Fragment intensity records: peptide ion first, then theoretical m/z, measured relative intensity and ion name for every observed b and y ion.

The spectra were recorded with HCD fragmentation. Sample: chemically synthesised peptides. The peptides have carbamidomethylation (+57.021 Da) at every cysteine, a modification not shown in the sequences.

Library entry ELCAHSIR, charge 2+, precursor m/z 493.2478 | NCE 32
175.1190/20 <y_1>
243.1339/9 <b_2>
256.6506/20 <y_4(2+)>
288.2030/9 <y_2>
292.1692/10 <y_5(2+)>
372.1845/60 <y_6(2+)>
375.2350/54 <y_3>
403.1646/7 <b_3>
428.7265/21 <y_7(2+)>
474.2017/1 <b_4>
512.2939/65 <y_4>
583.3311/70 <y_5>
611.2606/3 <b_5>
698.2927/2 <b_6>
743.3617/100 <y_6>
811.3767/1 <b_7>
856.4458/4 <y_7>

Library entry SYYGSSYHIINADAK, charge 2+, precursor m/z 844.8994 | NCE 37
147.1128/56 <y_1>
218.1499/100 <y_2>
251.1026/73 <b_2>
333.1768/28 <y_3>
404.2140/22 <y_4>
441.2456/11 <y_8(2+)>
471.1874/4 <b_4>
518.2569/55 <y_5>
566.2933/4 <y_10(2+)>
631.3409/65 <y_6>
638.3200/3 <y_12(2+)>
719.8517/9 <y_13(2+)>
744.4250/41 <y_7>
881.4839/37 <y_8>
945.3737/33 <b_8>
1044.5472/10 <y_9>
1131.5793/10 <y_10>
1171.5419/3 <b_10>
1218.6113/8 <y_11>
1275.6328/19 <y_12>
1438.6962/5 <y_13>

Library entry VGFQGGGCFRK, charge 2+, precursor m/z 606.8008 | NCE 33
147.1128/66 <y_1>
157.0972/8 <b_2>
432.2242/8 <b_4>
455.2216/24 <y_8(2+)>
528.7558/17 <y_9(2+)>
557.2665/36 <y_10(2+)>
667.3344/8 <y_5>
724.3559/17 <y_6>
781.3774/100 <y_7>
909.4360/31 <y_8>
1056.5044/8 <y_9>
1113.5259/10 <y_10>

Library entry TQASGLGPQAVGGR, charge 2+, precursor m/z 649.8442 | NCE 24
175.1190/7 <y_1>
230.1135/83 <b_2>
232.1404/5 <y_2>
289.1619/37 <y_3>
301.1506/32 <b_3>
388.1827/11 <b_4>
388.2303/9 <y_4>
445.2041/8 <b_5>
459.2674/7 <y_5>
535.2911/19 <y_12(2+)>
558.2882/27 <b_6>
599.3204/6 <y_13(2+)>
684.3787/41 <y_7>
741.4002/100 <y_8>
840.4210/7 <b_9>
854.4843/17 <y_9>
911.5057/29 <y_10>
998.5378/40 <y_11>
1010.5266/10 <b_11>
1069.5748/66 <y_12>

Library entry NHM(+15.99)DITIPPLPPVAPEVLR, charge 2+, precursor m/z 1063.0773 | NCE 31
252.1091/11 <b_2>
399.1445/3 <b_3>
514.1714/6 <b_4>
613.3668/2 <y_5>
627.2555/10 <b_5>
642.8873/3 <y_12(2+)>
684.4039/3 <y_6>
728.3032/8 <b_6>
841.3873/9 <b_7>
880.5251/3 <y_8>
977.5778/16 <y_9>
1187.7147/7 <y_11>
1284.7675/100 <y_12>
1397.8514/4 <y_13>
1498.8992/7 <y_14>
1727.0101/3 <y_16>

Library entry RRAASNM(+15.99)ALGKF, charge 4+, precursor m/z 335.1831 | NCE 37
157.1084/2 <b_2(2+)>
166.0863/4 <y_1>
192.6269/2 <b_3(2+)>
228.1455/3 <b_4(2+)>
271.6615/12 <b_5(2+)>
294.1812/6 <y_2>
328.6830/100 <b_6(2+)>
351.2027/9 <y_3>
402.2007/4 <b_7(2+)>
455.2837/1 <b_4>
464.2867/3 <y_4>
542.3157/2 <b_5>
656.3587/4 <b_6>

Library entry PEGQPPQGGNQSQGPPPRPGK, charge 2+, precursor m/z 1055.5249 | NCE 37
227.1026/26 <b_2>
412.1827/19 <b_4>
554.3409/12 <y_5>
748.4464/26 <y_7>
801.4108/31 <y_16(2+)>
805.4679/29 <y_8>
849.9371/100 <y_17(2+)>
1020.5585/29 <y_10>
1148.6171/14 <y_11>
1376.7029/40 <y_14>
1601.8143/30 <y_16>
1698.8671/52 <y_17>

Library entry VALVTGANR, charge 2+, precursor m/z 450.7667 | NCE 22
171.1128/34 <b_2>
175.1190/1 <y_1>
259.6377/1 <y_5(2+)>
284.1969/44 <b_3>
289.1619/1 <y_2>
309.1719/2 <y_6(2+)>
360.1990/3 <y_3>
365.7140/16 <y_7(2+)>
383.2653/16 <b_4>
401.2325/4 <y_8(2+)>
417.2205/27 <y_4>
484.3130/4 <b_5>
518.2681/100 <y_5>
612.3715/1 <b_7>
617.3365/54 <y_6>
730.4206/46 <y_7>
801.4577/12 <y_8>

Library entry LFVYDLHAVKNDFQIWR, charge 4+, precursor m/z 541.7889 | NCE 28
175.1190/7 <y_1>
261.1598/38 <b_2>
360.2282/2 <b_3>
361.1983/8 <y_2>
471.9177/4 <y_11(3+)>
474.2823/13 <y_3>
509.6124/11 <y_12(3+)>
547.9547/6 <y_13(3+)>
553.7907/6 <y_8(2+)>
602.3091/38 <y_14(3+)>
603.3250/15 <y_9(2+)>
635.3320/100 <y_15(3+)>
638.3184/6 <b_5>
638.8435/17 <y_10(2+)>
684.3548/28 <y_16(3+)>
707.3729/22 <y_11(2+)>
708.3695/9 <b_12(2+)>
749.4093/12 <y_5>
763.9150/13 <y_12(2+)>
821.4285/32 <y_13(2+)>
864.4363/7 <y_6>
902.9601/46 <y_14(2+)>
952.4943/5 <y_15(2+)>
978.4792/7 <y_7>
1205.6426/2 <y_9>